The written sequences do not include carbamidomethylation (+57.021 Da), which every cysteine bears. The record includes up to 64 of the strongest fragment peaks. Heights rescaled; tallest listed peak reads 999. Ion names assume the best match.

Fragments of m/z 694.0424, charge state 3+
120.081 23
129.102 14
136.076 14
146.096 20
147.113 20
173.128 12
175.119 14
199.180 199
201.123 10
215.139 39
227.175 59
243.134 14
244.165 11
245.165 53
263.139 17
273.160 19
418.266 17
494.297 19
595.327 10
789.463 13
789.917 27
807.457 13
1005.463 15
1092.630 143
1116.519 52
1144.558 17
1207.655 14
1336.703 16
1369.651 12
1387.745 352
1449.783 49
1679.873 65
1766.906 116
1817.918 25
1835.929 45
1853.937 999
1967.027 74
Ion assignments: y1 175.119, y6 789.463, y8 1092.630, y9 1207.655, y10 1336.703, y11 1449.783, y12++ 789.917, y13 1679.873, y14 1766.906, y15 1853.937, y16 1967.027, b2 227.175, y9-H2O++ 595.327, y15-H2O 1835.929, a2 199.180, internal-IS-CO 173.128, internal-IS 201.123, internal-EL-CO 215.139, internal-EL 243.134, Imm-F 120.081, Imm-Y 136.076
First choice: LISSTELEDFRPLIQYR (99%)
Modified residues: none
Molecular formula: C94H150N24O29
Bonds covered: 11 of 16
Observed mass: 2079.105 Da
Order taken from the database: F10-R11, P12-Y16

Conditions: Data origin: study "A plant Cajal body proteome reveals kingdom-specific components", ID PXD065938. Sampled organism(s): Nicotiana benthamiana. Experimental condition: material: leaf nuclear fractions and isolated Cajal bodies; extract: fluorescence-activated sorted nuclei and particles, crosslink reversed; method: label-free, Orbitrap Exploris 480, top20 HCD; pooled peak list. Proteins were cut into peptides with trypsin. These are deconvoluted peaks, so an ion of higher charge, the precursor included, can appear at its 1+ m/z.